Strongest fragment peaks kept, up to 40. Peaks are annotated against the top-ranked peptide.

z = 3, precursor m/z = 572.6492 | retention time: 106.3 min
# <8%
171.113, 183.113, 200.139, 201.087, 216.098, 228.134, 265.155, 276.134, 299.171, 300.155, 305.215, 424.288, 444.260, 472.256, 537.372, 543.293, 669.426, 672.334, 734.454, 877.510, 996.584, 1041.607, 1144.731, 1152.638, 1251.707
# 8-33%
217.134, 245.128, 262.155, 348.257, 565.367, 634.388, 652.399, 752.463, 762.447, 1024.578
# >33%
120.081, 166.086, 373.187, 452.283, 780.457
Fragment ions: Imm-F = 120.081; y1 = 166.086; internal VA = 171.113; internal QV-CO = 200.139; internal AE = 201.087; internal SQ = 216.098; internal PF-CO = 217.134; internal QV = 228.134; internal PF = 245.128; y2 = 265.155; internal FQ = 276.134; internal QVA = 299.171; internal VAE = 300.155; cleaved tag = 305.215; internal QPF = 373.187; a1 = 424.288; b1 = 452.283; internal PFQV = 472.256; a2 = 537.372; internal PFQVA = 543.293; b2 = 565.367; b3-H2O = 634.388; b3 = 652.399; internal PFQVAE = 672.334; a4 = 752.463; b4-H2O = 762.447; b4 = 780.457; b5 = 877.510; a6 = 996.584; b6 = 1024.578; b7 = 1152.638; b8 = 1251.707
Candidate sequences: {"[TMTpro]-FLSQPFQVAEVF": 0.99}
Modifications: a TMTpro tag on the N-terminus
Formula: C77[13C]7H123N15[15N]2O21
Precursor error: +0.2 ppm
Backbone bonds with an ion: 10 of 11
Precursor neutral mass: 1714.926 Da
Residues the ladder does not order: A9-E10

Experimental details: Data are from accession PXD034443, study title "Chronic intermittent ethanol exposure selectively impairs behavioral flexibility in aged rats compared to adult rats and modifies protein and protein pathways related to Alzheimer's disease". Source species: Rattus norvegicus. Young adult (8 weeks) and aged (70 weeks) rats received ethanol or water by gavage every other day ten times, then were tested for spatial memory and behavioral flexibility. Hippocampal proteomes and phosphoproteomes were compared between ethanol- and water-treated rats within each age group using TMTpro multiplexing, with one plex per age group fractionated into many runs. Experimental condition: material: hippocampus; time: aged (70 weeks old at start); tmt mix: ethanol gavage and water gavage rats; fraction: 13. Peptides were generated by digestion with trypsin. MS/MS acquired on Q Exactive HF.